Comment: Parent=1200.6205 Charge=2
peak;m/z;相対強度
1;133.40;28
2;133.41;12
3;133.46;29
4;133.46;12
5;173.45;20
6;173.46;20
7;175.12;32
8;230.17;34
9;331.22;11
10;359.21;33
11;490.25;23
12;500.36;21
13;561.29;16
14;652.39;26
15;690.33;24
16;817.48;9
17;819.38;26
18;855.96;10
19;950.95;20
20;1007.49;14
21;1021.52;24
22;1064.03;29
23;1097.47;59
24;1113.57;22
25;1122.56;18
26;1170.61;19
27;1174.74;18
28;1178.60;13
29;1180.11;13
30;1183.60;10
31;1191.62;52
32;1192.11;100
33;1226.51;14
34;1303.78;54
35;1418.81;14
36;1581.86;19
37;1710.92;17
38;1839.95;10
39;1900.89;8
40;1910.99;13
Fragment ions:
| m/z | ion |
|---|---|
| 175.12 | y1+ |
| 500.36 | y4+ |
| 817.48 | y7+ |
| 1174.74 | y8+ |
| 1303.78 | y9+ |
| 652.39 | y9++ |
| 1418.81 | y10+ |
| 1581.86 | y11+ |
| 1710.92 | y12+ |
| 855.96 | y12++ |
| 1839.95 | y13+ |
| 1910.99 | y14+ |
| 1021.52 | y15++ |
| 359.21 | b1+ |
| 490.25 | b2+ |
| 561.29 | b3+ |
| 690.33 | b4+ |
| 819.38 | b5+ |
| 1097.47 | b7+ |
| 1226.51 | b8+ |
| 1900.89 | b12+ |
| 950.95 | b12++ |
| 1007.49 | b13++ |
| 1064.03 | b14++ |
| 1113.57 | b15++ |
| 331.22 | a1+ |
| 1191.62 | p-H2O++ |
| 1192.11 | p-NH3++ |
| 230.17 | tag ion |
Match: [+229.1629]-EMAEEYDEK[+229.1629]TSELLVR
Chance of being right: 99%
Competing matches: none
Elemental formula: C98[13C]8H172N22[15N]2O36S
Monoisotopic mass: 2399.2296 Da
Matched intensity: 80%
Species: Homo sapiens

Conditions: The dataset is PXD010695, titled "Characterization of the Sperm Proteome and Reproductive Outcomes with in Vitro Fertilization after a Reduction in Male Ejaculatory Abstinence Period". The sample was sourced from Homo sapiens. Conditions of this sample: material: sperm from semen; clinical group: normal. Proteins were proteolysed with trypsin. Which instrument and fragmentation? Orbitrap Fusion and HCD.